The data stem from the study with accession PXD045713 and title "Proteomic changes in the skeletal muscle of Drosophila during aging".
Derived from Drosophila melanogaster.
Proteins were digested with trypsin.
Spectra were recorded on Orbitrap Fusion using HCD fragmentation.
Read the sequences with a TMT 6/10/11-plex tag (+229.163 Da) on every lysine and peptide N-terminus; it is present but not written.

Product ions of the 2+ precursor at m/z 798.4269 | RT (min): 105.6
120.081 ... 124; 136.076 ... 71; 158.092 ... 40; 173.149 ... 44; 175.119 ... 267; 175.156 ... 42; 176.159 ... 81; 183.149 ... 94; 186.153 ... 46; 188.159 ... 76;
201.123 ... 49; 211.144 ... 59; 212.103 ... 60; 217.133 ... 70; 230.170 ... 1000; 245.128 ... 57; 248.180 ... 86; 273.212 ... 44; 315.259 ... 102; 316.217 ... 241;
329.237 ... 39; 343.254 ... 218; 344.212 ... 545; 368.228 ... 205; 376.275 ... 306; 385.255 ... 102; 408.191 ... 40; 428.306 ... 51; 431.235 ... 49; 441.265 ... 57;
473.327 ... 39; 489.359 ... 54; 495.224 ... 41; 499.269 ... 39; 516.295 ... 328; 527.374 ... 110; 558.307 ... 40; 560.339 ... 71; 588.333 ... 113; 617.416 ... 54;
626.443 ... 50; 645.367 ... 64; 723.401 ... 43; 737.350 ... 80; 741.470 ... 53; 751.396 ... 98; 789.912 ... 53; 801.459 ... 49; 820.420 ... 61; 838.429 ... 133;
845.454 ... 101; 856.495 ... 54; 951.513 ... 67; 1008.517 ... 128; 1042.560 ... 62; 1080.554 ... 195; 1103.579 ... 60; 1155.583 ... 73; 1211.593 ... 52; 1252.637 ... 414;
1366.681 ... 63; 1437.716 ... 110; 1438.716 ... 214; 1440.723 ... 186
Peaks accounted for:
175.119 → y1 +R
385.255 → y3 +PI
516.295 → y4 +M
845.454 → y7 +SLE
1008.517 → y8 +Y
1155.583 → y9 +F
1252.637 → y10 +P
344.212 → b1 +N
441.265 → b2 +P
588.333 → b3 +F
751.396 → b4 +Y
838.429 → b5 +S
951.513 → b6 +L
1080.554 → b7 +E
1211.593 → b8 +M
158.092 → y1-17
368.228 → y3-17
499.269 → y4-17
820.420 → b5-18
316.217 → a1
560.339 → a3
723.401 → a4
789.912 → p-17(2+)
183.149 → internal-PI-28
201.123 → internal-SL
211.144 → internal-PI
217.133 → internal-PF-28
245.128 → internal-PF
408.191 → internal-PFY
495.224 → internal-PFYS
737.350 → internal-PFYSLE
120.081 → imm. F
136.076 → imm. Y
230.170 → cleaved tag
Proposed peptide: NPFYSLEMPIR
Conf.: very high, 99%
Also possible: n/a
Molecular formula: C71[13C]4H115N16[15N]O19S
Matched intensity: 67%
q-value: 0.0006
From protein: Trafficking protein particle complex subunit (Trs23, Q9VLI9)
Position in protein: 184-194
Taxon: Drosophila melanogaster
Residues whose order the peaks leave open: P9-I10